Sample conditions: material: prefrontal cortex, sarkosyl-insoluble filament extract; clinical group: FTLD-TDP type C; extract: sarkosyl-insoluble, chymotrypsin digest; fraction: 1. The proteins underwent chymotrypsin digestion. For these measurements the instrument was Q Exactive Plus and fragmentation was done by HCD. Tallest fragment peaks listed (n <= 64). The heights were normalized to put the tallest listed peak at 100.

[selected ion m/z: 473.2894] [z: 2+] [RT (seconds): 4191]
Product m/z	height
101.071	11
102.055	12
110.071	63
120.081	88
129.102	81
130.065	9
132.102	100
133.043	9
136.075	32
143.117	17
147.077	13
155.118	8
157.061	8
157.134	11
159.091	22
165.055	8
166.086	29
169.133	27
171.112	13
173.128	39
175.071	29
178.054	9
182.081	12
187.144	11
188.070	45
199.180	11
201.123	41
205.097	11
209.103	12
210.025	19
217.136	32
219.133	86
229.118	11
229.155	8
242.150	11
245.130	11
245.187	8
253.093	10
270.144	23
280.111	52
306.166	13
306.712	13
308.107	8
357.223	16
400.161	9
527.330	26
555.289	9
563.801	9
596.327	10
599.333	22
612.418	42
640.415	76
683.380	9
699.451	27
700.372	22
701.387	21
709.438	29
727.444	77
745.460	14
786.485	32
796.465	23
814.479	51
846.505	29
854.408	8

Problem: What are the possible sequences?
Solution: VTRLGISSL
Confidence in the match: 99%
Runners-up: none in contention

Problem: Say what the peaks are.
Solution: 132.102 is y1, 173.128 is a2, 201.123 is b2, 219.133 is y2, 306.166 is y3, 357.223 is b3, 527.330 is b5, 612.418 is a6, 640.415 is b6, 699.451 is a7, 709.438 is b7-H2O, 727.444 is b7, 745.460 is y7, 786.485 is a8, 796.465 is b8-H2O, 814.479 is b8, 846.505 is y8

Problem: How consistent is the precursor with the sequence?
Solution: The mass error is -1.3 ppm, as the calculated m/z is 473.2900.

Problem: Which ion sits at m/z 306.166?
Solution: m/z 306.166: y3, the last 3 residues (SSL), charge 1+.